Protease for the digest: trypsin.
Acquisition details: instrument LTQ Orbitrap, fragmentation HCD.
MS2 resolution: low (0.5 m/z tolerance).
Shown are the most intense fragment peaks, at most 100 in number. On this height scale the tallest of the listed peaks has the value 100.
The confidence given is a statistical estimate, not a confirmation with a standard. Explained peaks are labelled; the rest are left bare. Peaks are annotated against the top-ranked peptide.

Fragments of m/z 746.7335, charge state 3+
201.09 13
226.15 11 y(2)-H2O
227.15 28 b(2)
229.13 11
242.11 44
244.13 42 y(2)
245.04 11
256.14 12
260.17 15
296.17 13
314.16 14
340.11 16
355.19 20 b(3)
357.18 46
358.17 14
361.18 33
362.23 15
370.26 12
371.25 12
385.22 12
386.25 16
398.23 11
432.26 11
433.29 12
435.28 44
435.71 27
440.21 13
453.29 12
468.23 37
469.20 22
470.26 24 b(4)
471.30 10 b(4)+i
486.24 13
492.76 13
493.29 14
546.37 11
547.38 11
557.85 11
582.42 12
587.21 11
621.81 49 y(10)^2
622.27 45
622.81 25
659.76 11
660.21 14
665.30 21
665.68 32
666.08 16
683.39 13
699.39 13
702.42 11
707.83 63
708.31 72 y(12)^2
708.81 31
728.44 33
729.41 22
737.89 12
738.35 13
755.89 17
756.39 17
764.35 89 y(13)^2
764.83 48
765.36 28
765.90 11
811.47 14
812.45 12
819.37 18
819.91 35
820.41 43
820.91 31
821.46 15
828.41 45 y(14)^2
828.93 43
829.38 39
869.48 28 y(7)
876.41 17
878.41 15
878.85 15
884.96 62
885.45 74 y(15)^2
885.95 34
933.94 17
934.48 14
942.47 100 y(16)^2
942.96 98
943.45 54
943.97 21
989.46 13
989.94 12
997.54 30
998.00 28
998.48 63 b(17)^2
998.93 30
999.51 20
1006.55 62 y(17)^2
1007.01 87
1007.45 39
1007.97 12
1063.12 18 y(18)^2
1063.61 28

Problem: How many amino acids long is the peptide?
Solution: Length: 19 residues.

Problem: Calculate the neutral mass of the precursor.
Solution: In daltons, 2237.179, from (m/z − 1.00728) × 3.

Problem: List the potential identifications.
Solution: LLQDLQLGDEEDARKRNPK (confidence 0.99)

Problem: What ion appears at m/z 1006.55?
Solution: The m/z 1006.55 peak is y(17)^2, meaning the last 17 residues (QDLQLGDEEDARKRNPK), charge 2+.

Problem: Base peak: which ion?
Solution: The identity of the m/z 942.47 peak is y(16)^2: the last 16 residues (DLQLGDEEDARKRNPK), charge 2+.